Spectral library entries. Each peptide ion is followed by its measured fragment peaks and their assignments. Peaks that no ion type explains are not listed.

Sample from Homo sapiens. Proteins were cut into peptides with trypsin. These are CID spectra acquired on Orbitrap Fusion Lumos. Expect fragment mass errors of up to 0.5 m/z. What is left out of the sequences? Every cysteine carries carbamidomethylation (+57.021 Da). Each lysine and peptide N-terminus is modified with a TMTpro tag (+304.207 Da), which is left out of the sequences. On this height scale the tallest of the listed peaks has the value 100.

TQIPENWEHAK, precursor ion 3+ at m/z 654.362
ion at 330.12, 48 <y3(2+)>
ion at 451.28, 85 <y1>
ion at 487.63, 12 <y5(2+)>
ion at 522.21, 100 <y2>
ion at 523.20, 25 <y2+i>
ion at 534.35, 19 <b2>
ion at 544.73, 50 <y6(2+)>
ion at 587.43, 27 <b7(2+)>
ion at 619.38, 14 <a3>
ion at 647.25, 83 <b3>
ion at 648.16, 39 <b3+i>
ion at 659.40, 25 <y3>
ion at 720.35, 98 <b9(2+)>
ion at 755.72, 68 <b10(2+)>
ion at 788.43, 26 <y4>
ion at 873.43, 45 <b5>
ion at 987.34, 22 <b6>
ion at 1302.56, 44 <b8>
ion at 1303.50, 10 <b8+i>
ion at 1314.55, 14 <y8>
ion at 1315.65, 10 <y8+i>
How sure: 99%

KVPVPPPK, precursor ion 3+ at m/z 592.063
ion at 274.75, 3 <y2(2+)>
ion at 323.20, 7 <y3(2+)>
ion at 369.23, 4 <b1(2+)>
ion at 371.62, 18 <y4(2+)>
ion at 418.82, 21 <b2(2+)>
ion at 451.27, 5 <y1>
ion at 516.81, 100 <b4(2+)>
ion at 548.27, 8 <y2>
ion at 549.17, 2 <y2+i>
ion at 565.42, 5 <b5(2+)>
ion at 645.28, 5 <y3>
ion at 742.37, 50 <y4>
ion at 938.48, 5 <y6>
ion at 939.37, 2 <y6+i>
ion at 1032.58, 9 <b4>
ion at 1033.53, 2 <b4+i>
How sure: 99%